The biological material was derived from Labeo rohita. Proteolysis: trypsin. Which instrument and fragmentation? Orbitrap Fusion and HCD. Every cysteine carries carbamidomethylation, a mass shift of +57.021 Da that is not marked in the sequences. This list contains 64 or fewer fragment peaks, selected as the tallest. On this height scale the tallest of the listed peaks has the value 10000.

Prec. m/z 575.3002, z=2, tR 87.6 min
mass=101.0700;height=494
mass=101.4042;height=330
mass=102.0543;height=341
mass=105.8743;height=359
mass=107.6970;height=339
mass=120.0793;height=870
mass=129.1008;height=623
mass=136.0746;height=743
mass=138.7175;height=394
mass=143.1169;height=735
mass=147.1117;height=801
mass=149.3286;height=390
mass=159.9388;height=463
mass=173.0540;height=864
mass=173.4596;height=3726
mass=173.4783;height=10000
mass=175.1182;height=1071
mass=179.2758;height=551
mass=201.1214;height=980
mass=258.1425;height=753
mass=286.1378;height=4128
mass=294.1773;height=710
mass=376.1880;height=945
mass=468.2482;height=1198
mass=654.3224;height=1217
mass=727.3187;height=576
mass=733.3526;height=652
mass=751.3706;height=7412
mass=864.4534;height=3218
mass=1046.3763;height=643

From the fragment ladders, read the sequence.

The precursor sits at m/z 575.3002 with charge 2+, so the neutral mass is 1148.586 Da.

Reading from the C-terminal end, the y series starts at water plus a proton (19.018):
y1 147.1117: +128.0939 = K
y2 294.1773: +147.0656 = F
y4 468.2482: +174.0709 = possibly S + S
y5 654.3224: +186.0742 = W
y6 751.3706: +97.0482 = P
y7 864.4534: +113.0828 = L/I
Last y ion to whole peptide (MH+): 285.14 = a gap that fits E + R, or V + W (order open)

b ions: N-terminus first, starting mass one proton (1.007):
b2 173.0540: +172.0467 = a gap that fits D + G (order open)
b3 286.1378: +113.0838 = L/I

That gives (172.0467 Da)LLPW(174.0709 Da)FK; these steps do not settle the rest. L is written for L/I.

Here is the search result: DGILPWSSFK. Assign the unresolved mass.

The gap of 172.0467 is DG, calculated 172.048.
The gap of 174.0709 is SS, calculated 174.064.
The whole peptide comes to 1148.587 Da, against 1148.586 measured.

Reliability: 0.99
Fragment matches: 120.0793 = immonium F, 129.1008 = y(1)-H2O, 147.1117 = y(1), 173.0540 = b(2), 258.1425 = a(3), 286.1378 = b(3), 294.1773 = y(2), 376.1880 = y(6)++, 468.2482 = y(4), 654.3224 = y(5), 733.3526 = y(6)-H2O, 751.3706 = y(6), 864.4534 = y(7)